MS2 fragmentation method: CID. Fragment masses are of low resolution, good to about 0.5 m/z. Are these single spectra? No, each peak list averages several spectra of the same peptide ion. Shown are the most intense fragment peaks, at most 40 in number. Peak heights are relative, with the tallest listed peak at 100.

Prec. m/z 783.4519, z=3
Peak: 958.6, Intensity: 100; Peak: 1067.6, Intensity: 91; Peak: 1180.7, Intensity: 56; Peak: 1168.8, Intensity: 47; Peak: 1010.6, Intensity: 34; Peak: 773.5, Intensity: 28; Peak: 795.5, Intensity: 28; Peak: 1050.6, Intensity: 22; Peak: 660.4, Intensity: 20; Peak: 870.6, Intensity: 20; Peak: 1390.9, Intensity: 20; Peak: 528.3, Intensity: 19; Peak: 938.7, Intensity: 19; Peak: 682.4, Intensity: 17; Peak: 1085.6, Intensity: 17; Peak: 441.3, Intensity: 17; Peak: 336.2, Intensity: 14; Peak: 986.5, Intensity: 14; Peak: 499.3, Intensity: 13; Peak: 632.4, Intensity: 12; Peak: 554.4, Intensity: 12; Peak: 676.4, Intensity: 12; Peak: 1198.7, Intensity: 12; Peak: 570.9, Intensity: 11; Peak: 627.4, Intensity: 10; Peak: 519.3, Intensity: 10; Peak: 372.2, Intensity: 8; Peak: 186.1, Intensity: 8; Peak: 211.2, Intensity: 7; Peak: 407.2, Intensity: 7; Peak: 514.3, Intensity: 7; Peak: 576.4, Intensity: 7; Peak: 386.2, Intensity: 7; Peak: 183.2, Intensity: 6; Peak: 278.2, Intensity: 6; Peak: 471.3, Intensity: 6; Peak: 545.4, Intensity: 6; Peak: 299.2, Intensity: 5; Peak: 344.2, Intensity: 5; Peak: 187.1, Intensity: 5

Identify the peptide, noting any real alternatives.
GKLPPGPTPLPIIGNTLQIYMK
How sure: secure

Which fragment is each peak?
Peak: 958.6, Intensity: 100 b10; Peak: 1067.6, Intensity: 91 y9; Peak: 1180.7, Intensity: 56 y10; Peak: 1168.8, Intensity: 47 b12; Peak: 1010.6, Intensity: 34 y8; Peak: 773.5, Intensity: 28 unknown; Peak: 795.5, Intensity: 28 y6; Peak: 1050.6, Intensity: 22 y9-NH3; Peak: 660.4, Intensity: 20 unknown; Peak: 870.6, Intensity: 20 unknown; Peak: 1390.9, Intensity: 20 y12; Peak: 528.3, Intensity: 19 b11++; Peak: 938.7, Intensity: 19 unknown; Peak: 682.4, Intensity: 17 y5; Peak: 1085.6, Intensity: 17 unknown; Peak: 441.3, Intensity: 17 y3; Peak: 336.2, Intensity: 14 unknown; Peak: 986.5, Intensity: 14 unknown; Peak: 499.3, Intensity: 13 unknown; Peak: 632.4, Intensity: 12 b13-H2O++; Peak: 554.4, Intensity: 12 y4; Peak: 676.4, Intensity: 12 unknown; Peak: 1198.7, Intensity: 12 unknown; Peak: 570.9, Intensity: 11 unknown; Peak: 627.4, Intensity: 10 unknown; Peak: 519.3, Intensity: 10 b11-H2O++; Peak: 372.2, Intensity: 8 unknown; Peak: 186.1, Intensity: 8 b2; Peak: 211.2, Intensity: 7 unknown; Peak: 407.2, Intensity: 7 unknown; Peak: 514.3, Intensity: 7 unknown; Peak: 576.4, Intensity: 7 unknown; Peak: 386.2, Intensity: 7 unknown; Peak: 183.2, Intensity: 6 unknown; Peak: 278.2, Intensity: 6 y2; Peak: 471.3, Intensity: 6 unknown; Peak: 545.4, Intensity: 6 unknown; Peak: 299.2, Intensity: 5 b3; Peak: 344.2, Intensity: 5 unknown; Peak: 187.1, Intensity: 5 unknown

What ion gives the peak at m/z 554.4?
The peak at m/z 554.4 comes from y4, that is, the last 4 residues (IYMK), charge 1+.